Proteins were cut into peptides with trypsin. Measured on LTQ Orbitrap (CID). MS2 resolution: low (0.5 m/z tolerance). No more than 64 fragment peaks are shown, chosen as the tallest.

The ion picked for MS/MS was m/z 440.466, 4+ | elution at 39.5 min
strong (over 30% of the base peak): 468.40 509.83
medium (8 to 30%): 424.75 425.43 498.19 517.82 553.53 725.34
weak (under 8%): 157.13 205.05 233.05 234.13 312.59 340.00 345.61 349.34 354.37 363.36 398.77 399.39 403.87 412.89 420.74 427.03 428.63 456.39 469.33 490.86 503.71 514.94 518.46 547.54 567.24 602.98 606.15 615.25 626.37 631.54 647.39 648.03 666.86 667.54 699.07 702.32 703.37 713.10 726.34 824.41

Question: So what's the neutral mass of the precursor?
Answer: Neutral mass: 1757.835 Da; formula: (m/z − 1.00728) × 4.

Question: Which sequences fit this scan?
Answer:
  TMGHAGAVVSGGKGDAESK: 0.99

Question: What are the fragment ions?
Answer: 205.05 = a(2), 233.05 = b(2), 234.13 = y(2), 412.89 = b(9) 2+, 424.75 = y(9) 2+, 468.40 = y(10) 2+, 498.19 = b(5), 509.83 = y(17) 3+, 517.82 = y(11) 2+, 553.53 = y(18) 3+, 567.24 = y(12) 2+, 631.54 = y(14) 2+, 666.86 = y(15) 2+, 699.07 = b(16) 2+, 725.34 = b(8), 726.34 = b(8) M+1, 824.41 = b(9)

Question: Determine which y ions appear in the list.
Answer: y2, y9, y10, y11, y12, y14, y15, y17 and y18.

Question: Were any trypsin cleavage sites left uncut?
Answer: Missed sites: 1, after K13.